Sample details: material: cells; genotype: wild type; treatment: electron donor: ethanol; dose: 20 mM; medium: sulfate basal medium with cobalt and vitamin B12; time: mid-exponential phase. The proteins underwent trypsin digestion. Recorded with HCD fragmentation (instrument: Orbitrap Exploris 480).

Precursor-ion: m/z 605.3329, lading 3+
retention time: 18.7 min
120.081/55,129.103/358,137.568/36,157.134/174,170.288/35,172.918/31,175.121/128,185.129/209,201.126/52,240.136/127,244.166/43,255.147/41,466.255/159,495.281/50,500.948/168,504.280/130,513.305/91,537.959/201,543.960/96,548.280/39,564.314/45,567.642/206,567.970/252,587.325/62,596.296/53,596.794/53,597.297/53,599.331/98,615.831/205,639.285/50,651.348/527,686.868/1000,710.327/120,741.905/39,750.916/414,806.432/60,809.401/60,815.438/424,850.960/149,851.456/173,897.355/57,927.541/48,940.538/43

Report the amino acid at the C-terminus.
R, that is, arginine.

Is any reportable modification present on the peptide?
No reportable modification.

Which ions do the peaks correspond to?
175.121 = y1, 504.280 = y4, 466.255 = y8 2+, 587.325 = y10 2+, 615.831 = y11 2+, 651.348 = y12 2+, 686.868 = y13 2+, 750.916 = y14 2+, 500.948 = y14 3+, 815.438 = y15 2+, 543.960 = y15 3+, 850.960 = y16 2+, 567.642 = y16 3+, 185.129 = b2, 513.305 = b5, 741.905 = y14-H2O 2+, 806.432 = y15-H2O 2+, 157.134 = a2, 599.331 = parent-H2O 3+, 201.126 = int. SL, 851.456 = y16 2+ 13C

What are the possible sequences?
LAEKAAGLEGRVDSLER (near certain)